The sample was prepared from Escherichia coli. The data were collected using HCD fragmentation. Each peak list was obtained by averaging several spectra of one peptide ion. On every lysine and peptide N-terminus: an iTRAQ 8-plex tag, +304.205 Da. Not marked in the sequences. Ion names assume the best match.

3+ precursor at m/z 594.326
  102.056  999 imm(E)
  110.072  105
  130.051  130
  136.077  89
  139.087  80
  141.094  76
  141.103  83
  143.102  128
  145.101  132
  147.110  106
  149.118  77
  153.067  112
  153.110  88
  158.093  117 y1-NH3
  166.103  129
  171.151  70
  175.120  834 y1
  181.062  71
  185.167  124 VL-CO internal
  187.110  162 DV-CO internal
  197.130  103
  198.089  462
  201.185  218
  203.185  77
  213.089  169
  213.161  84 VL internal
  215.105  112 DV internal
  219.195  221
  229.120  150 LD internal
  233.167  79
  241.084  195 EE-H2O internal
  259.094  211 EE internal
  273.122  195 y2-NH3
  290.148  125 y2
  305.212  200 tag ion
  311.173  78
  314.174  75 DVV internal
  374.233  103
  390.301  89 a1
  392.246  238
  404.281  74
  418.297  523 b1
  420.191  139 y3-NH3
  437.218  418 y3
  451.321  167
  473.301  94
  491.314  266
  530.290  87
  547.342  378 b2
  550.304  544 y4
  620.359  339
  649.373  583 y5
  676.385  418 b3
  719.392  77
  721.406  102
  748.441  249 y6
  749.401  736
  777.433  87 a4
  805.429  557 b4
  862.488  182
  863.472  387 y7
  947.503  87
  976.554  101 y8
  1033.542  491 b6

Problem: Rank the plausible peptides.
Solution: LEEELDVVLFDR - confident, 99%

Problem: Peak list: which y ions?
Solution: y1, y2, y3, y4, y5, y6, y7 and y8.